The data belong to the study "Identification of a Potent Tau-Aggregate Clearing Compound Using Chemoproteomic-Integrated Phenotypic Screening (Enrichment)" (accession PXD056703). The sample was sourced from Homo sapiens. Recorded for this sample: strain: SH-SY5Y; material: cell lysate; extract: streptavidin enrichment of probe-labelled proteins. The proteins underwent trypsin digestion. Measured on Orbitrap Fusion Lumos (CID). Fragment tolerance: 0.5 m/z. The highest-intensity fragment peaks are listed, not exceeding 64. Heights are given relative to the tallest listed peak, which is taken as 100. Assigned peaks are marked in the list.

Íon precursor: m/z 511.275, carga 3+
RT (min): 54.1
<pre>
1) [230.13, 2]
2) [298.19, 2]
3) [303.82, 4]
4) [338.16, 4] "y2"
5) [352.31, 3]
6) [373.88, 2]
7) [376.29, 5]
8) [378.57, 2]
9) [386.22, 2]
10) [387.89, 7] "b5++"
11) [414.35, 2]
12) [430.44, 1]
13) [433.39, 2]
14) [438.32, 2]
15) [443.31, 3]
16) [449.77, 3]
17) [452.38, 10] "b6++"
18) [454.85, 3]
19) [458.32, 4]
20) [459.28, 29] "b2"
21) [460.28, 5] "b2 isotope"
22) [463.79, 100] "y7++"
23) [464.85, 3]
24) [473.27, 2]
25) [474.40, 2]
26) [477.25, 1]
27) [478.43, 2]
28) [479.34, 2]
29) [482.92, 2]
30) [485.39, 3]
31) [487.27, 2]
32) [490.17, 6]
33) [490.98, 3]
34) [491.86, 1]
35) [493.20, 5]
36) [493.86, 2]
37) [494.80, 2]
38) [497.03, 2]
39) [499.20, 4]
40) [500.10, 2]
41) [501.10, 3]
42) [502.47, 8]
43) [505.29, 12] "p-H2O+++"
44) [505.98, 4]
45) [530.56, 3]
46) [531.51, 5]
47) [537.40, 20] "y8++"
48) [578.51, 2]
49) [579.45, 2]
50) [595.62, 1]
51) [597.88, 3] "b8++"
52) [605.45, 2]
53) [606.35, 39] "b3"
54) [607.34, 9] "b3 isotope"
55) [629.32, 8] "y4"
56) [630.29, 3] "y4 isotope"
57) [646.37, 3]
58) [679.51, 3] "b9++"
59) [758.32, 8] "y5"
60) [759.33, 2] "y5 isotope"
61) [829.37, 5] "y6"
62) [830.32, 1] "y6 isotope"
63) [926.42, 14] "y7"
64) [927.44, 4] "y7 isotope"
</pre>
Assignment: TK(+229.16)FPAEQYYR 0.99
Matched intensity: 71% | Cleavages seen: 7 of 9 | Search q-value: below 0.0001 | Taxon: Homo sapiens | Measured neutral mass: 1530.803 Da